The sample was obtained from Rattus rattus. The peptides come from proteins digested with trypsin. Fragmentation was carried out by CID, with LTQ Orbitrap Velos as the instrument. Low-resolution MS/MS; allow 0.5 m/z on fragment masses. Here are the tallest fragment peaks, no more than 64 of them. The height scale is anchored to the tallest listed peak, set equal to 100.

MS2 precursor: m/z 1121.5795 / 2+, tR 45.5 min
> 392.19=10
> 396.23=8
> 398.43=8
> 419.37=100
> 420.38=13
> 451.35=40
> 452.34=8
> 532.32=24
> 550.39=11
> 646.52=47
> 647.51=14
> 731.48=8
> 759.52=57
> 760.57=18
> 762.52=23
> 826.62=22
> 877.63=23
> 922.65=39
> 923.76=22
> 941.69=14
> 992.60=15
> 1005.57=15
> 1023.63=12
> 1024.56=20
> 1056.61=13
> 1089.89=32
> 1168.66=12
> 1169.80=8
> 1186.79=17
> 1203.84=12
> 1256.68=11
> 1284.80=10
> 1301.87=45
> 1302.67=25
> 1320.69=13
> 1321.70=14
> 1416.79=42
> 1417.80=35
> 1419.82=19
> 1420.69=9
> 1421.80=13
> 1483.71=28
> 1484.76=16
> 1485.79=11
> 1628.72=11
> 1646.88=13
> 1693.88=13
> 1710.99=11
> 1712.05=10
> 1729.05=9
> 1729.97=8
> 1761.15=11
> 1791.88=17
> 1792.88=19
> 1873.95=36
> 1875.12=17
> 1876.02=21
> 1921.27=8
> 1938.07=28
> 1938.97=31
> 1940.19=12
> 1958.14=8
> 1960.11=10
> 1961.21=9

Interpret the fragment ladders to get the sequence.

Neutral mass 2241.144 Da (precursor m/z 1121.5795, 2+).

y ladder (C-terminus first), start = water + proton (19.018):
y1 451.35: +432.33 = K(+304.21)
y2 550.39: +99.04 = V
y4 826.62: +276.23 = perhaps E + F, or E + M(+15.99), or L/I + Y (order unknown)
y5 941.69: +115.07 = D
y6 1056.61: +114.92 = D
y8 1320.69: +264.08 = perhaps T + Y (order unknown)
y9 1483.71: +163.02 = Y
y11 1710.99: +227.28 = perhaps A + R, or L/I + N, or Q + V (order unknown)
Intact peptide (MH+) less the final y ion: 531.16 = perhaps A + R, or L/I + N, or Q + V, after taking off the terminal +304.21 (order unknown)

In the b series, reading runs from the N-terminus and begins at a proton (1.007):
b1 419.37: +418.36 = N with the terminal +304.21
b2 532.32: +112.95 = L/I
b3 646.52: +114.20 = N
b4 759.52: +113.00 = L/I
b5 922.65: +163.13 = Y
b6 1023.63: +100.98 = T
b7 1186.79: +163.16 = Y
b8 1301.87: +115.08 = D
b9 1416.79: +114.92 = D
b? 1791.88: +375.09 = an unread stretch
From the end of the b ladder to the whole peptide (MH+, less water): 432.26 = K(+304.21)

Putting the steps together: (itraq8)-NLNLYTYDD<276.23>VK(itraq8). This is not a full sequence. Any L could be I.

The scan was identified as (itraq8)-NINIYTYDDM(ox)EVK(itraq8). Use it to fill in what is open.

M(ox)E accounts for the 276.23 gap (calc. 276.078).
Total: 2241.145 Da calculated, 2241.144 Da from the precursor.

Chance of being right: 99%
Peak annotations: {"419.37": "b1", "420.38": "b1 iso1", "451.35": "y1", "452.34": "y1 iso1", "532.32": "b2", "550.39": "y2", "646.52": "b3", "647.51": "b3 iso1", "731.48": "a4", "759.52": "b4", "760.57": "b4 iso1", "826.62": "y4", "922.65": "b5", "923.76": "b5 iso1", "941.69": "y5", "1023.63": "b6", "1056.61": "y6", "1168.66": "b7-H2O", "1169.80": "b7-H2O iso1", "1186.79": "b7", "1284.80": "b8-NH3", "1301.87": "b8", "1302.67": "b8 iso1", "1320.69": "y8", "1416.79": "b9", "1417.80": "b9 iso1", "1483.71": "y9", "1484.76": "y9 iso1", "1693.88": "y11-NH3", "1710.99": "y11", "1712.05": "y11 iso1", "1791.88": "b12", "1792.88": "b12 iso1"}